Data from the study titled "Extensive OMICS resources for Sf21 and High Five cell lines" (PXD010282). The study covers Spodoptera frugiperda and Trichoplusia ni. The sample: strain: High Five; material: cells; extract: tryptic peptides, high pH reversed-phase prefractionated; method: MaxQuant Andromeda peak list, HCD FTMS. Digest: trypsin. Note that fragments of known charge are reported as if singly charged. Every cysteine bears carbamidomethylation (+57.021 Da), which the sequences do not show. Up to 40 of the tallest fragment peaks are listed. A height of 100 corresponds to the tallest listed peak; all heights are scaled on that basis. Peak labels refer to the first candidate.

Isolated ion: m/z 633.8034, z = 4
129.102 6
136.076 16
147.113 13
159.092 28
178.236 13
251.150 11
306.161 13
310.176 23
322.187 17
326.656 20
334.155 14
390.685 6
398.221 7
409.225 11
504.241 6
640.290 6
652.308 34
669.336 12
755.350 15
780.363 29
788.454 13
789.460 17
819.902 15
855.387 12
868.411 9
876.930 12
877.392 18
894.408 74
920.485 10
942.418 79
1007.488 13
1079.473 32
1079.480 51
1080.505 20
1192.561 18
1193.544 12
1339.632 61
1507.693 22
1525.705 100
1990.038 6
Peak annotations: 147.113 [y1]; 310.176 [y2]; 640.290 [y5]; 855.387 [y7]; 942.418 [y8]; 1079.473 [y9]; 1192.561 [y10]; 1339.632 [y11]; 1525.705 [y12]; 819.902 [y13 2+]; 876.930 [y14 2+]; 322.187 [b3]; 409.225 [b4]; 652.308 [b6]; 326.656 [b6 2+]; 780.363 [b7]; 390.685 [b7 2+]; 894.408 [b8]; 1007.488 [b9]; 1193.544 [b20 2+]; 129.102 [y1-H2O]; 1507.693 [y12-H2O]; 868.411 [y14-NH3 2+]; 251.150 [int IH]; 306.161 [int WF-CO]; 334.155 [int WF]; 398.221 [int FLH]; 136.076 [immonium Y]; 159.092 [immonium W]
Plausible peptides:
1. AIHSQDQNLWFLHSTNSNEYK [0.99]
PTMs: none; Formula: C112H162N32O36; Backbone bonds with an ion: 14 of 20; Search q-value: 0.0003; Source protein: YLP motif-containing protein 1-like isoform X1 (LOC113503332, A0A7E5WJX2); Taxon: Trichoplusia ni; Residues the ladder does not order: A1-H3, Q5-D6, T15-N16, S17-E19